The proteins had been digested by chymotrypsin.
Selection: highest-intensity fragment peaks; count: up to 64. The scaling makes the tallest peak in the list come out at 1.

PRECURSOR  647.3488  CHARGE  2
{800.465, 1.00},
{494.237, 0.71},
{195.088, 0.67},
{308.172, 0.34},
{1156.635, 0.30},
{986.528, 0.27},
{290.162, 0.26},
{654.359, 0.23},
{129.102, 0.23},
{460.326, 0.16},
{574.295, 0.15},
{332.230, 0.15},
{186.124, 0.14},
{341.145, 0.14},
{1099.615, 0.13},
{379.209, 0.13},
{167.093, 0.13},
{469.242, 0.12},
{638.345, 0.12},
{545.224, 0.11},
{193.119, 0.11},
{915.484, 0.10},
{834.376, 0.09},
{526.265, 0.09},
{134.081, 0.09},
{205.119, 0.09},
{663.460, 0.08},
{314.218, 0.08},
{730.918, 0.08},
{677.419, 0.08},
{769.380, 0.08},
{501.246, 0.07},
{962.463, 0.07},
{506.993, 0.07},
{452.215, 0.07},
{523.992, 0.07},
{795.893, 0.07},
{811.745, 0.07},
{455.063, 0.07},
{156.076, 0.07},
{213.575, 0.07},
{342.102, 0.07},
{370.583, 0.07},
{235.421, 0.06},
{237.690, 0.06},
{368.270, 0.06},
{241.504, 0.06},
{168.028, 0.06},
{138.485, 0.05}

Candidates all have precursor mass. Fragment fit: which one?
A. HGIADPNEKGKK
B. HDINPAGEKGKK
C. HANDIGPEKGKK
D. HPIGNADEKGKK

Choose A, HGIADPNEKGKK.

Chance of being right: 0.99
Matched peaks:
- y3, 332.230
- y4, 460.326
- y7, 800.465
- y8, 915.484
- y9, 986.528
- y10, 1099.615
- y11, 1156.635
- b2, 195.088
- b3, 308.172
- b4, 379.209
- b5, 494.237
- b8, 834.376
- b9, 962.463
- b11++, 574.295
- y1-H2O, 129.102
- y3-H2O, 314.218
- b3-H2O, 290.162
- b10-H2O++, 501.246
- a2, 167.093
- precursor-H2O++, 638.345
- KG internal, 186.124
- PNE internal, 341.145
- PNEK internal, 469.242
- PNEKG internal, 526.265
- PNEKGK internal, 654.359